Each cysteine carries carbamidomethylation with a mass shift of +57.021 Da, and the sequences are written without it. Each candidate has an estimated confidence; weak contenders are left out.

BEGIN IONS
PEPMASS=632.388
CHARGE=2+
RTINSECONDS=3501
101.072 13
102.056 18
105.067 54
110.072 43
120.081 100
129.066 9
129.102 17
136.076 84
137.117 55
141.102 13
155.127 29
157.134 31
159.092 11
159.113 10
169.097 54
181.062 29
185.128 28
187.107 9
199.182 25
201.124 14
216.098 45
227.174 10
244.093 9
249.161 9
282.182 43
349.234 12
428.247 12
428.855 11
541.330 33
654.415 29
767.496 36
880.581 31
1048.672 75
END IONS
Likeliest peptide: SQPAILLLTAAR[+10.0083] (prob. 99%)
Formula: C50[13C]6H100N12[15N]4O16; Calculated mass: 1262.7586 Da; Cleavages seen: 7 of 11; Protein match: Torsin-1A-interacting protein 1 (TOR1AIP1, Q5JTV8); Order not fixed by the main ion series: S1-Q2, P3-A4, T9-A11
Identified fragments:
- Imm-Q, 101.072
- y1, 185.128
- b2, 216.098
- internal PAI, 282.182
- y4, 428.247
- y5, 541.330
- y6, 654.415
- y7, 767.496
- y8, 880.581
- y10, 1048.672

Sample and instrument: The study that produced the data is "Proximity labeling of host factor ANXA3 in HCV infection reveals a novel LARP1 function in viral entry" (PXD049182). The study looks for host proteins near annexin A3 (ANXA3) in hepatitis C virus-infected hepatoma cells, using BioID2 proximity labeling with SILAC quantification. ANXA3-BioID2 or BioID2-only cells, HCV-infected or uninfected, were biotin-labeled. Conditions of this sample: organism: Homo sapiens; hepatitis C virus; strain: Huh7.5; material: cell lysate streptavidin pull-down; extract: biotinylated proteins, streptavidin enrichment, in-gel trypsin digest. The protease here was trypsin. The mass spectrometer used was Q Exactive, with HCD as the fragmentation method.